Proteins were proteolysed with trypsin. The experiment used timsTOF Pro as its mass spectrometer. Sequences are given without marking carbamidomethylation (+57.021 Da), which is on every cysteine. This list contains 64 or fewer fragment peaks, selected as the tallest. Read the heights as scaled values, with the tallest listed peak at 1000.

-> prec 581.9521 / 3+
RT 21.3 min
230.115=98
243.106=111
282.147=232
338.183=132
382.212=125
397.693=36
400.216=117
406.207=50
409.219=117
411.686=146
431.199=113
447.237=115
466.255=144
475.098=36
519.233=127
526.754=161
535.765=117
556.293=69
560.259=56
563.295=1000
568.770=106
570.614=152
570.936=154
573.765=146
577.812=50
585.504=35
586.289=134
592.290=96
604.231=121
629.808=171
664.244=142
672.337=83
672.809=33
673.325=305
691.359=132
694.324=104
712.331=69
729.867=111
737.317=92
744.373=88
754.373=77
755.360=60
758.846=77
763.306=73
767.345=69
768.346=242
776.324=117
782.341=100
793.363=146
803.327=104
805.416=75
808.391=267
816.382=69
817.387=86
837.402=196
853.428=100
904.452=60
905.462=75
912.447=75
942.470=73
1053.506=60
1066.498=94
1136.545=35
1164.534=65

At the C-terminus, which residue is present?
R, arginine.

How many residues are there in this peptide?
A total of 17 residues.

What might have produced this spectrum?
{"AGTGLSSHEVNQPGAYR": 0.99}

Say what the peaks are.
230.115: b3, 282.147: y5²⁺, 338.183: y2, 382.212: b5-H2O, 400.216: b5, 409.219: y3, 411.686: b9-H2O²⁺, 563.295: y5, 672.809: y12²⁺, 691.359: y6, 808.391: y15²⁺, 904.452: y8, 1053.506: b11, 1164.534: b12-NH3

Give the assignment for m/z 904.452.
The peak at m/z 904.452 is the ion y8, which here means the last 8 residues (VNQPGAYR), charge 1+.

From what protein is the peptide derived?
Isoleucine--tRNA ligase (ileS, A0A1M5S454), residues 187 to 203.

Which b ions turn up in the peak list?
b3, b5 and b11.

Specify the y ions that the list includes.
y2, y3, y5, y6, y8, y12 and y15.